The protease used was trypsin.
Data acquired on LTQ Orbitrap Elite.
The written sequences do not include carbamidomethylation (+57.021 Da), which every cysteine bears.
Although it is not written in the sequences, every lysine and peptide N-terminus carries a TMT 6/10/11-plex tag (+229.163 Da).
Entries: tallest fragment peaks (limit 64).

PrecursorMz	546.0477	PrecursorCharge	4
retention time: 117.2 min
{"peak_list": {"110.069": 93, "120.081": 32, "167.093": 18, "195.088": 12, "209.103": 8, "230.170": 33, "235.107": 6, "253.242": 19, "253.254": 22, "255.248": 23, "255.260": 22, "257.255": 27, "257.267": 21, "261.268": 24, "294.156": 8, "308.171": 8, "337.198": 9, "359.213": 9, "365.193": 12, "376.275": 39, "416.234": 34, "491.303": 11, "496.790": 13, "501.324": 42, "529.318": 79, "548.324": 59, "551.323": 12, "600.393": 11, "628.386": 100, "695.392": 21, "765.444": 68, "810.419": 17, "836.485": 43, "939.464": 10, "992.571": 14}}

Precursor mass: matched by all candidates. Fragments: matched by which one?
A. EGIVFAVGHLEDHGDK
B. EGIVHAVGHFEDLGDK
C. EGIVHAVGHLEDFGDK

Which one? C, EGIVHAVGHLEDFGDK.

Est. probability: 0.99
Annotation: y1+ 376.275; y2+ 491.303; y3+ 548.324; y4+ 695.392; y5+ 810.419; y6+ 939.464; b1+ 359.213; b2+ 416.234; b3+ 529.318; b4+ 628.386; b5+ 765.444; b6+ 836.485; b8+ 992.571; b8++ 496.790; a3+ 501.324; a4+ 600.393; int(GH-CO) 167.093; int(GH) 195.088; int(HA) 209.103; int(VGH) 294.156; int(VHA) 308.171; int(HAVG) 365.193; immonium H 110.069; immonium F 120.081; tag ion 230.170